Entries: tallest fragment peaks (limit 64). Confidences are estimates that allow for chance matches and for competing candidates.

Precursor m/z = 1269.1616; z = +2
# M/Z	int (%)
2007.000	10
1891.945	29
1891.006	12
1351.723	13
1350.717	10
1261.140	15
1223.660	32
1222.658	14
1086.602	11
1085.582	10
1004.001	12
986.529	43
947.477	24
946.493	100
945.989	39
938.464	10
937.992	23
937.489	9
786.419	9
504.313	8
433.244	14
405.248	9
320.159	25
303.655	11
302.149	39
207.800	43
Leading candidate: ATFIVDPDNTIQHVSINNLNVGR
Chance of being right: 0.90
Modifications: none
Bond coverage: 7 of 22
Precursor neutral mass: 2536.309 Da
Ion assignments: b3-H2O at 302.15 | b3 at 320.16 | a4 at 405.25 | b4 at 433.24 | y7 at 786.42 | y17++ at 945.99 | y9 at 986.53 | y11 at 1222.66 | y12 at 1350.72 | y12 isotope at 1351.72

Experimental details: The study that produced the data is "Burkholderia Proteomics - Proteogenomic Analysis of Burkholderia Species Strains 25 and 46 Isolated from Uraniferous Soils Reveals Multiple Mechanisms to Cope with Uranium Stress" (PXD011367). Species: Burkholderia sp. H5.7(2011). Conditions of this sample: strain: SRS-46; genome: SAMN08567954; material: cells; treatment: uranyl nitrate; dose: 1000 µM uranium; time: 1 day; medium: 4 M medium with 0.04% yeast extract. The enzyme used for digestion was trypsin. The mass spectrometer was Q Exactive.